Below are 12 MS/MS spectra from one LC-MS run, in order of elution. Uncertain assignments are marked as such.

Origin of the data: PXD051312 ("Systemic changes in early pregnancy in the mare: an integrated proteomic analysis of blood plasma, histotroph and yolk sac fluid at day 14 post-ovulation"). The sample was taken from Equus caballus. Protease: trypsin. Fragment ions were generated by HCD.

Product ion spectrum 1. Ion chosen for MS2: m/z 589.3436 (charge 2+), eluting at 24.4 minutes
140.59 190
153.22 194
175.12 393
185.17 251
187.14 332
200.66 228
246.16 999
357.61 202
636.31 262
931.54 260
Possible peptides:
1) FVNVKRSTAR (confidence 75%)
Peaks accounted for:
| m/z | ion |
|---|---|
| 175.12 | y1 |
| 246.16 | y2 |
| 931.54 | y8 |

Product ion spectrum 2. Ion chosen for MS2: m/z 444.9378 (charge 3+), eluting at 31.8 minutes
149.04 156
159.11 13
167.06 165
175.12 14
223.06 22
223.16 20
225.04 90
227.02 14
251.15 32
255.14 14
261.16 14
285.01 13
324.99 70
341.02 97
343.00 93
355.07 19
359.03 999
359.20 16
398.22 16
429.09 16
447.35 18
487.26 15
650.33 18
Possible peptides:
1) VKKTIIYQSPR (confidence 90%)
Organism: Equus caballus; Order not shown by the fragments: V1-I6, S9-P10
Peaks accounted for:
| m/z | ion |
|---|---|
| 175.12 | y1 |
| 255.14 | y2-17 |
| 359.20 | y3 |
| 487.26 | y4 |
| 650.33 | y5 |

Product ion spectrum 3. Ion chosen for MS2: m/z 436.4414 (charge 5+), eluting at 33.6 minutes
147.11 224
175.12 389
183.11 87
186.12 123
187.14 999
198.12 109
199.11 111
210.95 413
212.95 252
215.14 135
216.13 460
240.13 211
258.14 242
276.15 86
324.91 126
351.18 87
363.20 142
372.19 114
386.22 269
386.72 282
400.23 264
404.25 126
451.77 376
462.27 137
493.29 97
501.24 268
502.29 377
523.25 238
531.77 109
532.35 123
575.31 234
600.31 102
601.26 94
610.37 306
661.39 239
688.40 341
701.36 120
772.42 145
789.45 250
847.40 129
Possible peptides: no peptide assigned

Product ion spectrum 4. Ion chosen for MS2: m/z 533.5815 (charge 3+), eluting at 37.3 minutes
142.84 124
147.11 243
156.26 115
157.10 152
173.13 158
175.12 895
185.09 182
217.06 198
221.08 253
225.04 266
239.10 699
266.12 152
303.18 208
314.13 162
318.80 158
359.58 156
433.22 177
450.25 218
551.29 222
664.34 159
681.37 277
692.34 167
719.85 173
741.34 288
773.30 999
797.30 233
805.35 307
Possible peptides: not identified

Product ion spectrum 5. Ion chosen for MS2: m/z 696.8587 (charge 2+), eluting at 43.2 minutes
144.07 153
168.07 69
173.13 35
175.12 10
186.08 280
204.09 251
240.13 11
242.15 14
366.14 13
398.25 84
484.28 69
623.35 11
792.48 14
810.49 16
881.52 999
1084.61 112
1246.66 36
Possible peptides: unidentified

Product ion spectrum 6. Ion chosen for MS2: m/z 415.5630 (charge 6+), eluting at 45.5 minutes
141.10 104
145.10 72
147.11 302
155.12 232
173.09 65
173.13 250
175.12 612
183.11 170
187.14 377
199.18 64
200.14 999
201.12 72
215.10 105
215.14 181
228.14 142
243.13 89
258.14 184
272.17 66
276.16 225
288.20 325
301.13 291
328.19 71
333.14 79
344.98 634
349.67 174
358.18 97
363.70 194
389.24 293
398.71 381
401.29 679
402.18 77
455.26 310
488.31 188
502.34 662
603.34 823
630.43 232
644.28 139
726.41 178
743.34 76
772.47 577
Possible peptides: not identified

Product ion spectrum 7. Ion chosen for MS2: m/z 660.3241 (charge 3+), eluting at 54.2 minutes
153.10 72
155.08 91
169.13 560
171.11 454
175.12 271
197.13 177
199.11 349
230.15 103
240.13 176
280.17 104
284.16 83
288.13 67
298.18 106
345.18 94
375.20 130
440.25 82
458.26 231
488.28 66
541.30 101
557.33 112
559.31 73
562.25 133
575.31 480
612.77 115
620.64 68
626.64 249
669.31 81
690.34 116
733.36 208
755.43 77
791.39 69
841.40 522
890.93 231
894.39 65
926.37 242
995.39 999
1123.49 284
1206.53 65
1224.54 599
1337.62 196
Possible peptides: not identified

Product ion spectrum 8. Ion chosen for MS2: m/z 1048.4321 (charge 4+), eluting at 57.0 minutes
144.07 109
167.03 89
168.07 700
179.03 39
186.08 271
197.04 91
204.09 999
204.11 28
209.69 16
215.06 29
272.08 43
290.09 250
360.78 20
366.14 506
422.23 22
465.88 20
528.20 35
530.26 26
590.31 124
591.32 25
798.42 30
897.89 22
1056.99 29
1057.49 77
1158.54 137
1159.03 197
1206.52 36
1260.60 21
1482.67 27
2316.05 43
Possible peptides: no peptide assigned

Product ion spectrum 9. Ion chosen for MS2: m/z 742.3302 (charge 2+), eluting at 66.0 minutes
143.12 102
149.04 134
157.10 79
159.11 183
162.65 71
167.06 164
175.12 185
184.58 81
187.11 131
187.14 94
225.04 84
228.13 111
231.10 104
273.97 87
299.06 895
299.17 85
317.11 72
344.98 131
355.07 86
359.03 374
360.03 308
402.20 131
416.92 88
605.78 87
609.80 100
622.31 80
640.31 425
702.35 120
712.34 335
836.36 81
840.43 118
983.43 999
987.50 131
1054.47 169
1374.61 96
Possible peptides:
1) SDGGLAPMDSFSGSR (confidence 85%)
Organism: Equus caballus; Order not shown by the fragments: S1-G4, P7-D9, S10-S14
Peaks accounted for:
| m/z | ion |
|---|---|
| 175.12 | y1 |
| 228.13 | int. GGL |
| 299.17 | int. GGLA |
| 317.11 | b4 |
| 640.31 | y6 |
| 983.43 | y9 |
| 1054.47 | y10 |

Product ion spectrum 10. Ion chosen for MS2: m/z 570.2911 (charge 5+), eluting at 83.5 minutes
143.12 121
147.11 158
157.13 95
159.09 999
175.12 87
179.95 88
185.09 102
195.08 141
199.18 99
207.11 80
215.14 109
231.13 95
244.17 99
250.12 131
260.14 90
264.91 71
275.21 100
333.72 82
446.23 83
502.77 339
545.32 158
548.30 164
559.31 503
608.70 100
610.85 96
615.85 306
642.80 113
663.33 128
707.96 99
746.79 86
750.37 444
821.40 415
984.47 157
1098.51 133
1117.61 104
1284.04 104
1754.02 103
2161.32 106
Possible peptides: none found

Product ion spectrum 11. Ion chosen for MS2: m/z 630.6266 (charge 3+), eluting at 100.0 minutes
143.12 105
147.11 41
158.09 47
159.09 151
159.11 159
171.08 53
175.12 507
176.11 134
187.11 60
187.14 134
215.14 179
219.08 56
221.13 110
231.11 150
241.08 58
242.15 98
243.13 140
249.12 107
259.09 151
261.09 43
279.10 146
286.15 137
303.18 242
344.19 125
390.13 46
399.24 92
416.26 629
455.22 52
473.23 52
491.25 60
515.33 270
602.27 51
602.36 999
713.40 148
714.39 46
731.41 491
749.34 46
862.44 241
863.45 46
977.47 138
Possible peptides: no peptide assigned

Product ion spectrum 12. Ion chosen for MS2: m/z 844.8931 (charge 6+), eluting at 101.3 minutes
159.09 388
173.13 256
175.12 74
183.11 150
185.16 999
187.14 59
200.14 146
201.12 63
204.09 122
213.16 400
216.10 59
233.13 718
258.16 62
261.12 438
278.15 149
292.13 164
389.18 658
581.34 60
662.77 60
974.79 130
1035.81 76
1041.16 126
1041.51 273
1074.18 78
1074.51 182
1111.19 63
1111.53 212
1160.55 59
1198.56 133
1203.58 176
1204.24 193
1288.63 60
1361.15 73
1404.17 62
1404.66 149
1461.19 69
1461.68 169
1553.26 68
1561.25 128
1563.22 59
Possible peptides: unidentified